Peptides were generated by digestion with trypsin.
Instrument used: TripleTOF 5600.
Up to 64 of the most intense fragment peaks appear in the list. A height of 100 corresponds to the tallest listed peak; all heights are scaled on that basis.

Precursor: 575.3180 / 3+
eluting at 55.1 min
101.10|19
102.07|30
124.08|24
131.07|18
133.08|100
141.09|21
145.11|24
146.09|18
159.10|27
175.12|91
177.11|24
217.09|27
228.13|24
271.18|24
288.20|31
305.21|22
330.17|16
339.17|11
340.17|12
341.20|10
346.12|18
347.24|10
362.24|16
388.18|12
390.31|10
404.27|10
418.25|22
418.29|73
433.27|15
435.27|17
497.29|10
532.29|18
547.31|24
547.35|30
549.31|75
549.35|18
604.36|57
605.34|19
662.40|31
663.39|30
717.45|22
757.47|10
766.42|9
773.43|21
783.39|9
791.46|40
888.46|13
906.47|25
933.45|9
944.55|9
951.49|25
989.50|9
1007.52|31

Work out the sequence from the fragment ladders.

For precursor m/z 575.3180 and charge 3+: neutral mass 1722.932 Da.

With water plus a proton (19.018) as the starting point, the y ladder from the C-terminus reads:
y2 288.20: +269.18 = a gap consistent with L/I + R
y3 435.27: +147.07 = F
y4 549.31: +114.04 = N
y5 662.40: +113.09 = L/I
y7 906.47: +244.07 = a gap consistent with D + E, or M(+15.99) + P
y8 1007.52: +101.05 = T
Delta mass, final y ion to intact peptide (MH+): 716.42 = a gap, left open

Here is the b series, read from the N-terminus and starting from a proton (1.007):
b1 418.29: +417.28 = L/I with the terminal +304.21
b2 547.35: +129.06 = E
b3 604.36: +57.01 = G
b4 717.45: +113.09 = L/I

So far the sequence reads (itraq8)-LEGLT{244.07}LNF{269.18}, with masses in place of the unread parts. Read L as L or I.

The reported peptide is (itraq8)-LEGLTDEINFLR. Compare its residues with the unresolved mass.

DE accounts for the 244.07 gap (calc. 244.070).
LR accounts for the 269.18 gap (calc. 269.185).
Its calculated mass is 1722.946 Da, and the precursor gives 1722.932.

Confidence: 99%
Assignments: 549.31 = y4, 418.29 = b1, 604.36 = b3, 662.40 = y5, 1007.52 = y8, 288.20 = y2, 547.35 = b2, 906.47 = y7, 271.18 = y2-NH3, 418.25 = y3-NH3, 717.45 = b4, 773.43 = y6-H2O, 532.29 = y4-NH3, 435.27 = y3, 888.46 = y7-H2O, 989.50 = y8-H2O